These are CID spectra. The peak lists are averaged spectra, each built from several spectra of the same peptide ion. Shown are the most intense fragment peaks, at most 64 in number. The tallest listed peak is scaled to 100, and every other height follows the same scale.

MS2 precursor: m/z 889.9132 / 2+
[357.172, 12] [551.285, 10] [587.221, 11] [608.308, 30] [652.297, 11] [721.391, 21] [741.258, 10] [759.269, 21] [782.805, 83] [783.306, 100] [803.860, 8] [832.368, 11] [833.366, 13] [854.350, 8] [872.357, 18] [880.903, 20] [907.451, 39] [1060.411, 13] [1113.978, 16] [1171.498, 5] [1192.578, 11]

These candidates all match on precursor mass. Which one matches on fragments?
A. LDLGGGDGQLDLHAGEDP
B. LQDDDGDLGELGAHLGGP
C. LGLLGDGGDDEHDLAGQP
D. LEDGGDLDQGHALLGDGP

(B)
Totals of matched b and y ions: 2 for A, 13 for B, 2 for C and 5 for D.

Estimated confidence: almost certain, 99%
Ions assigned:
m/z 357.172: b3
m/z 551.285: y6
m/z 587.221: b5
m/z 608.308: y7
m/z 721.391: y8
m/z 741.258: b7-H2O
m/z 759.269: b7
m/z 803.860: b16 2+
m/z 832.368: b17 2+
m/z 833.366: y17 2+
m/z 854.350: b8-H2O
m/z 872.357: b8
m/z 880.903: parent-H2O 2+
m/z 907.451: y10
m/z 1171.498: b11
m/z 1192.578: y13